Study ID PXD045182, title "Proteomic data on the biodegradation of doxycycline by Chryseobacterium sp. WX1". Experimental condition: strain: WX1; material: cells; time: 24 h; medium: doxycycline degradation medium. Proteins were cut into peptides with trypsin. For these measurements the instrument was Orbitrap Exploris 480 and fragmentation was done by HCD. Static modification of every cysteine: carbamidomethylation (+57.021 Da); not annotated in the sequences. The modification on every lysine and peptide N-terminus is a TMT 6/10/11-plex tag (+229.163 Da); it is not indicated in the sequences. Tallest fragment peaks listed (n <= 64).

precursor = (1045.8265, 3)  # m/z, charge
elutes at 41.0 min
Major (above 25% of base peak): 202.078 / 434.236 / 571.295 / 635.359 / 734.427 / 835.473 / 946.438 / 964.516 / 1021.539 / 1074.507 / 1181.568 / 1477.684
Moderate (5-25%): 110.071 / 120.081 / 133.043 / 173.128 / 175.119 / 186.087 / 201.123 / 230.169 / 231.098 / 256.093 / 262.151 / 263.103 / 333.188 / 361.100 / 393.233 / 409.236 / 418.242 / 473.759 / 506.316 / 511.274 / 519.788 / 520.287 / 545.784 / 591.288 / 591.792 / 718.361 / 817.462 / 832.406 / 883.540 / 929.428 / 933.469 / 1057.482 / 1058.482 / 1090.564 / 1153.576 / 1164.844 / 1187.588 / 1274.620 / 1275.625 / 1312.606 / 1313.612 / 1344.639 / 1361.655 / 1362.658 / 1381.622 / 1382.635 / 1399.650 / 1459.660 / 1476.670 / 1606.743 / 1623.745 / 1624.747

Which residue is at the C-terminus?
Arginine (R)

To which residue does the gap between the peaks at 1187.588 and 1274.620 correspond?
Between the peaks lies a gap of 87.032, matching serine (S), for which the residue mass is 87.032.

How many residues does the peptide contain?
Peptide length = 25 residues.

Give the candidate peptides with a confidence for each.
  YIEVTEGCMSLFDSSLQNNFHTASR, probability 99%

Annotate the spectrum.
734.427	b4
835.473	b5
964.516	b6
1021.539	b7
635.359	b3
434.236	y4
946.438	y8
1181.568	b8
571.295	y5
1074.507	y9
1477.684	y13 isotope
133.043	immonium C(cam)
120.081	immonium F
1624.747	y14 isotope
1362.658	y12 isotope
1361.655	y12
1476.670	y13
1187.588	y10
393.233	b1
506.316	b2
333.188	y3
262.151	y2
230.169	cleaved tag
1382.635	b10-H2O isotope
832.406	y7
1623.745	y14
718.361	y6
1399.650	b10
1275.625	y11 isotope
175.119	y1
817.462	b5-H2O
1381.622	b10-H2O
1274.620	y11
1153.576	a8
110.071	immonium H
173.128	VT-CO internal
201.123	VT internal
1058.482	y9-NH3 isotope
1057.482	y9-NH3
1313.612	b9 isotope
263.103	FD internal
1312.606	b9
929.428	y8-NH3
231.098	TE internal
1344.639	y12-NH3
1459.660	y13-NH3

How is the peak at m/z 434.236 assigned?
The ion y4 gives the peak at m/z 434.236; it corresponds to the last 4 residues (TASR), charge 1+.

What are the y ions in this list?
y1, y2, y3, y4, y5, y6, y7, y8, y9, y10, y11, y12, y13 and y14.

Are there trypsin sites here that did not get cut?
It has none.

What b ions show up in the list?
b1, b2, b3, b4, b5, b6, b7, b8, b9 and b10.